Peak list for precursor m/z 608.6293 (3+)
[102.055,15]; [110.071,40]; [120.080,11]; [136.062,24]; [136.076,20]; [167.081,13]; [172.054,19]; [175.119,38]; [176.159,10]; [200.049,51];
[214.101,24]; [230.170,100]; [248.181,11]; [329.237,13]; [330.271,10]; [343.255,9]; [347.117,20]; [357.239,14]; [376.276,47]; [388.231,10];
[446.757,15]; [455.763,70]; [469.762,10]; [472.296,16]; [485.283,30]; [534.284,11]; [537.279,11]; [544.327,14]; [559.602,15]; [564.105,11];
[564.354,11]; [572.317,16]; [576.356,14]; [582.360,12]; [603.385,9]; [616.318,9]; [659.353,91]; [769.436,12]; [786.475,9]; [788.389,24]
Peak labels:
175.119  y1 +R
388.231  y4 +GVG
485.283  y5 +P
572.317  y6 +S
788.389  y8 +ES
329.237  b1 +(+229.16)-V
544.327  b3 +TN
659.353  b4 +D
534.284  y11-H3PO4²⁺
102.055  imm. E
230.170  whole tag
Match: (+229.16)-VTNDIS(+79.97)PESSPGVGR
How sure: probable, 95%
Mods: a TMT 6/10/11-plex tag on the N-terminus and phosphorylation on S6
Molecular formula: C70[13C]4H124N20[15N]O30P
Calculated monoisotopic mass: 1822.8665 Da
Precursor mass error: -0.2 ppm
Bonds covered: 8 of 14
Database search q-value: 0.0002
Source protein: Pericentriolar material 1 (Pcm1, A0A8I5ZUW5)
Protein positions: 60-74
Precursor neutral mass: 1822.866 Da

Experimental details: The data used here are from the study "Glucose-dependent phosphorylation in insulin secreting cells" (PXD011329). Taxonomy: Rattus norvegicus. Conditions of this sample: strain: INS-1E; material: cell lysate; medium: Krebs-Ringer bicarbonate HEPES buffer; extract: TiO2 phosphopeptide-enriched; multiplexed conditions: high glucose 16.7 mM and low glucose 2.5 mM at 5, 30 and 60 min. Proteolytic enzyme: trypsin. Instrument used: LTQ Orbitrap Elite.